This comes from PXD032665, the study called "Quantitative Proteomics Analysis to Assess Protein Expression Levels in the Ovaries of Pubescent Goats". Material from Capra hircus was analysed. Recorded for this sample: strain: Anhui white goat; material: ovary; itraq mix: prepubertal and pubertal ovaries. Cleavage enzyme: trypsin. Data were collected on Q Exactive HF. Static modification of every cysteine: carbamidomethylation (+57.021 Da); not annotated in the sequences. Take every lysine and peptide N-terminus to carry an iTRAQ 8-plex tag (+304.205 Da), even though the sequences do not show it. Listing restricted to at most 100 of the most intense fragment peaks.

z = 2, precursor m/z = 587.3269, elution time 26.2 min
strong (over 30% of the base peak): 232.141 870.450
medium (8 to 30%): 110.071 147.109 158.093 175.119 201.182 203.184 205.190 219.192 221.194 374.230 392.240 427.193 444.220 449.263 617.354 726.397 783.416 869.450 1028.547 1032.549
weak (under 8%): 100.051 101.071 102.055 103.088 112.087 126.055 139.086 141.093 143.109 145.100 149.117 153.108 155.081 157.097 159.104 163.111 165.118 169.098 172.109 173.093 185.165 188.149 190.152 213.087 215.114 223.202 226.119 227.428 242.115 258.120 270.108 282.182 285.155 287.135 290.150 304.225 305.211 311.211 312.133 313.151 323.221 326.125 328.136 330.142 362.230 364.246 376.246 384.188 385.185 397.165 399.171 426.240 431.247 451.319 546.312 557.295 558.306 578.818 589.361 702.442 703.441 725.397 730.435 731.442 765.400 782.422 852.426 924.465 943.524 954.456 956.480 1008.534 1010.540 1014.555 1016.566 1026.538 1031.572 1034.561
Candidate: SGPALPDGR
Probability: 99%
Mods: only the fixed ones
Monoisotopic mass: 1172.6456 Da
Precursor error: -5.4 ppm
Backbone bonds with an ion: 7 of 8
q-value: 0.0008
Precursor neutral mass: 1172.639 Da
Residues whose order the peaks leave open: P6-D7
Assignments: 112.09 = imm R-NH3 | 158.09 = y1-NH3 | 175.12 = y1 | 215.11 = y2-NH3 | 226.12 = int. GPA | 232.14 = y2 | 270.11 = int. PDG | 282.18 = int. PAL | 305.21 = intact tag | 330.14 = y3-NH3 | 364.25 = a1 | 392.24 = b1 | 427.19 = y4-NH3 | 444.22 = y4 | 449.26 = b2 | 546.31 = b3 | 557.30 = y5 | 578.82 = precursor-NH3++ | 589.36 = a4 | 617.35 = b4 | 702.44 = a5 | 725.40 = y7 | 730.44 = b5 | 765.40 = y8-NH3 | 782.42 = y8